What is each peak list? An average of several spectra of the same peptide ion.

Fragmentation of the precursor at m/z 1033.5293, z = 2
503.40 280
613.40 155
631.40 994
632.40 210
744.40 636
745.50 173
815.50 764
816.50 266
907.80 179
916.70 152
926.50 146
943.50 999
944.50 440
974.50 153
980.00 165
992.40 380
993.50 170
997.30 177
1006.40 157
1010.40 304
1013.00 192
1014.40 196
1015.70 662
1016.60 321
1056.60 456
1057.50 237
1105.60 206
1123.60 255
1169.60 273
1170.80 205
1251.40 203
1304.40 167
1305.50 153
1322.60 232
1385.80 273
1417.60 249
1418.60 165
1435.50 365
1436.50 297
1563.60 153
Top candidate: SFSGSSQSEIIQAIQNLTR
Confidence in the match: 99%
Alternatives: none close
Mods: none
Monoisotopic mass: 2065.0440 Da
Source protein: Rho guanine nucleotide exchange factor 28 (Arhgef28, P0C6P5)
Protein positions: 1360-1378
Protein's organism: Rattus norvegicus
Order not fixed by the main ion series: S1-F2, S3-Q7, S8-E9, N16-R19
Labelled peaks:
503.40 280 y4
613.40 155 y5-H2O
631.40 994 y5
632.40 210 y5 iso1
744.40 636 y6
745.50 173 y6 iso1
815.50 764 y7
816.50 266 y7 iso1
907.80 179 ?
916.70 152 y17²⁺
926.50 146 y8-NH3
943.50 999 y8
944.50 440 y8 iso1
974.50 153 ?
980.00 165 ?
992.40 380 b10-H2O
993.50 170 b10-H2O iso1
997.30 177 ?
1006.40 157 ?
1010.40 304 b10
1013.00 192 ?
1014.40 196 ?
1015.70 662 ?
1016.60 321 ?
1056.60 456 y9
1057.50 237 y9 iso1
1105.60 206 ?
1123.60 255 b11
1169.60 273 y10
1170.80 205 ?
1251.40 203 ?
1304.40 167 ?
1305.50 153 ?
1322.60 232 b13
1385.80 273 y12
1417.60 249 b14-H2O
1418.60 165 b14-H2O iso1
1435.50 365 ?
1436.50 297 ?
1563.60 153 b15

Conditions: The sample is from Rattus norvegicus. Fragmentation = CID. Fragment m/z values are accurate only to about 0.5.